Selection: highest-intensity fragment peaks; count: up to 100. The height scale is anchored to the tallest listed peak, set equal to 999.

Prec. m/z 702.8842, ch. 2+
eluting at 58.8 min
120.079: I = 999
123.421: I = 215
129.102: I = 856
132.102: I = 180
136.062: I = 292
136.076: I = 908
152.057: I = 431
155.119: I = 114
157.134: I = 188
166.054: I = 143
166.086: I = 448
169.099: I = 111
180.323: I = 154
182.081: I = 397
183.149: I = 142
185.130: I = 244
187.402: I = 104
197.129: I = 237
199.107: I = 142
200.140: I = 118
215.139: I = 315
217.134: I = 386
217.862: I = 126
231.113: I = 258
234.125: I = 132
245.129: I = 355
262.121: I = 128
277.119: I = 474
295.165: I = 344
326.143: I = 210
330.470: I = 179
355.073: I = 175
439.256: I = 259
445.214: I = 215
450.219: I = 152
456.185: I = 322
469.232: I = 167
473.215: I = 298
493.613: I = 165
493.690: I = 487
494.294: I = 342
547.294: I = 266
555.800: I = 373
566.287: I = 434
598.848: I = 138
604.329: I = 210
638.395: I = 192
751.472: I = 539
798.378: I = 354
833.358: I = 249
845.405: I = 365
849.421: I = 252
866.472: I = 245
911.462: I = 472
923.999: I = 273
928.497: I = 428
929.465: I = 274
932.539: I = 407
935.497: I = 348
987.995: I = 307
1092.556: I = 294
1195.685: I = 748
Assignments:
182.08,y_1
295.17,y_2
494.29,y_4
932.54,y_8
245.13,b_2
473.22,b_4
798.38,b_7
911.46,b_8
555.80,b_10++
456.19,b_4-NH3
217.13,a_2
439.26,internal PVEL
120.08,immonium F
136.08,immonium Y
Rank 1: FPNNPVELKALY
Chance of being right: 99%
Formula: C67H101N15O18; Calculated monoisotopic mass: 1403.7449 Da; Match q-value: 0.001; Protein match: Dystonin (DST, Q03001)

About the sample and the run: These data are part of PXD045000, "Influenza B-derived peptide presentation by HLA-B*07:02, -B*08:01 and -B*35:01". Sample: Homo sapiens. Conditions of this sample: strain: C1R.B*35:01; material: B-lymphoblastoid cells; genotype: transfected with HLA-B*35:01; treatment: uninfected; extract: HLA class I peptides immunopurified with W6/32 antibody; fraction: pool 6. Protease digestion: not performed. Measured on Q Exactive.